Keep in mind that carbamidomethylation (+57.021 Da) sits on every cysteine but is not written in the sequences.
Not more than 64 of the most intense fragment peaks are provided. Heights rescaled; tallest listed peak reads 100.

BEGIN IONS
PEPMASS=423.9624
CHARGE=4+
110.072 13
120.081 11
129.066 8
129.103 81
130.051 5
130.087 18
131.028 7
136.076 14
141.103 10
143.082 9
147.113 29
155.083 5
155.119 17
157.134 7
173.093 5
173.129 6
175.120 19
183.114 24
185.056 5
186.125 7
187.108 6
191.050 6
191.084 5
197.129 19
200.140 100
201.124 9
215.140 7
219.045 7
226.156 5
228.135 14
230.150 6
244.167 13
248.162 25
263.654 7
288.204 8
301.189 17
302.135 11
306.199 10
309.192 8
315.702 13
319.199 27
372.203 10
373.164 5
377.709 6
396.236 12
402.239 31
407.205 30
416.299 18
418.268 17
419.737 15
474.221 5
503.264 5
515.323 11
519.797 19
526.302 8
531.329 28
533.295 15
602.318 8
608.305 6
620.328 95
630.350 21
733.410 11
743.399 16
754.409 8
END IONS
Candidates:
1) EISMQKEDDSKNLR - 90%
Calculated monoisotopic mass: 1691.8148 Da
Matched intensity: 8%
Bonds covered: 4 of 13
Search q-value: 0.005
Protein's organism: Homo sapiens
Measured neutral mass: 1691.820 Da
Order not fixed by the main ion series: E1-D9, S10-K11
Fragment matches:
| m/z | ion |
|---|---|
| 175.120 | y1 |
| 215.140 | a2 |
| 288.204 | y2 |
| 309.192 | y5++ |
| 402.239 | y3 |
| 608.305 | y10-NH3++ |

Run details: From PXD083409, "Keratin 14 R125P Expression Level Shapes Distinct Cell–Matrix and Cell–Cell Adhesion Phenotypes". Taxonomy: Homo sapiens. Sample details: material: integrin adhesion complexes from keratinocytes; time: 72 h culture; extract: DTBP-crosslinked integrin adhesion complex isolation, in-gel trypsin digestion. The protease used was trypsin. Note that the instrument was Q Exactive HF.